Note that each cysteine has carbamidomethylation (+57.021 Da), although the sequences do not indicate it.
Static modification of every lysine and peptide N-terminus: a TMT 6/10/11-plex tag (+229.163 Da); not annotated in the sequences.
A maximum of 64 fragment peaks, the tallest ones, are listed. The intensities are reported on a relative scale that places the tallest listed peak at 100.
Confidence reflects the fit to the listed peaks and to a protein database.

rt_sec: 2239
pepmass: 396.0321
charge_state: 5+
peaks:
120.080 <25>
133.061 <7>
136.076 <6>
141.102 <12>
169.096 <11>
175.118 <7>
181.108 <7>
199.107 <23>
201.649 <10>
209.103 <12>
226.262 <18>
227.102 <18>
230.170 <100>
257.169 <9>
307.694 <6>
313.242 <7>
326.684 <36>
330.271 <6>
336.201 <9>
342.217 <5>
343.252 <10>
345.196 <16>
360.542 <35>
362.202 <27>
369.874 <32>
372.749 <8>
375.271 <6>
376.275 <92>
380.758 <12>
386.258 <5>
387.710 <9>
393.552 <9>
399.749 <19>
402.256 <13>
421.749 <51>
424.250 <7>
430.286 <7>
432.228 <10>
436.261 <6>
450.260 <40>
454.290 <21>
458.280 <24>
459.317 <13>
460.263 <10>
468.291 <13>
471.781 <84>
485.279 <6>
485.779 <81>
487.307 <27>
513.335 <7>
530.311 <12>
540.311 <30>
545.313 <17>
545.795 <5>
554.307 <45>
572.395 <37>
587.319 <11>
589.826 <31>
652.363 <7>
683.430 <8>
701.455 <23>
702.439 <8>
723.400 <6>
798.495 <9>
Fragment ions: 376.275 y1 +K; 572.395 y3 +LT(-h2o); 798.495 y5 +PE; 399.749 y5^2; 336.201 y7^3 +HA; 343.252 b1 +I; 458.280 b2 +D; 307.694 b3^2 +R; 421.749 b5^2 +LD; 450.260 b6^2 +G; 485.779 b7^2 +A; 554.307 b8^2 +H; 369.874 b8^3; 589.826 b9^2 +A; 393.552 b9^3; 683.430 y4-18; 342.217 y4-18^2; 530.311 y8-18^2; 545.795 b8-17^2; 430.286 a2; 141.102 internal-AP-28; 169.096 internal-AP; 181.108 internal-AH-28; 199.107 internal-PE-28; 209.103 internal-AH; 227.102 internal-PE; 230.170 cleaved tag
Top candidate: IDRLDGAHAPELT(-h2o)K (high, 90%)
Molecular formula: C82[13C]8H148N22[15N]2O25
Calculated monoisotopic mass: 1975.1257 Da
Precursor mass error: -0.8 ppm
Share of listed intensity explained: 56%
Cleavages seen: 10 of 13
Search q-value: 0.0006
Taxon: Homo sapiens
Observed mass: 1975.124 Da
Stretches of unproven order: L4-D5, P10-E11, L12-T13

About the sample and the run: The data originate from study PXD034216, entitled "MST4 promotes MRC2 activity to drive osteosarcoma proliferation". The sample was obtained from Homo sapiens. Recorded for this sample: strain: SaOS-2; material: osteosarcoma cells; tmt mix: MST4 overexpression and empty vector control, three replicates each. The protein sample was treated with trypsin for digestion. Acquisition details: instrument Orbitrap Fusion, fragmentation HCD.